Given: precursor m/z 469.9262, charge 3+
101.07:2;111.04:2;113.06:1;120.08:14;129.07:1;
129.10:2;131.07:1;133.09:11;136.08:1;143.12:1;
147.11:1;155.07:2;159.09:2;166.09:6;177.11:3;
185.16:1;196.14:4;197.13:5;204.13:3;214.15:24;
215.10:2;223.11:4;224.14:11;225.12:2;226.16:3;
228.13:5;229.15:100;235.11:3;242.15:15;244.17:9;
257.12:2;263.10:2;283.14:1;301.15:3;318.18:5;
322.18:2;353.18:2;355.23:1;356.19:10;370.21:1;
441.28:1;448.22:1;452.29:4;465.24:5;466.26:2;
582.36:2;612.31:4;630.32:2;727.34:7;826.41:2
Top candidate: VQQLLVDFFNGK
Confidence in the match: 0.99
PTMs: none; Chemical formula: C66H102N16O18; Mass error: +0.7 ppm; Bond coverage: 9 of 11
Marked peaks: [(120.08, "F immonium"), (356.19, "b3"), (727.34, "y6"), (228.13, "b2"), (465.24, "y4"), (318.18, "y3"), (612.31, "y5"), (204.13, "y2"), (301.15, "y3-NH3"), (129.10, "y1-H2O"), (582.36, "b5"), (101.07, "Q immonium"), (826.41, "y7"), (355.23, "int QLL"), (147.11, "y1"), (448.22, "y4-NH3"), (370.21, "int QQL")]

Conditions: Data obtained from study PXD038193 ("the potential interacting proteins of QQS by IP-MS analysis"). The sample was sourced from Arabidopsis thaliana. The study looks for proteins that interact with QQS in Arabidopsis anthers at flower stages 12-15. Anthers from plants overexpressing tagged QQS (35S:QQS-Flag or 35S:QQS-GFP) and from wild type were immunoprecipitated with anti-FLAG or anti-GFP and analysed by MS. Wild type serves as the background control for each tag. Recorded for this sample: material: anthers; time: flower stage 12-15; genotype: QQS overexpression (35S:QQS-Flag); extract: anti-FLAG immunoprecipitation. Enzyme: trypsin. Instrument = LTQ; fragmentation = HCD.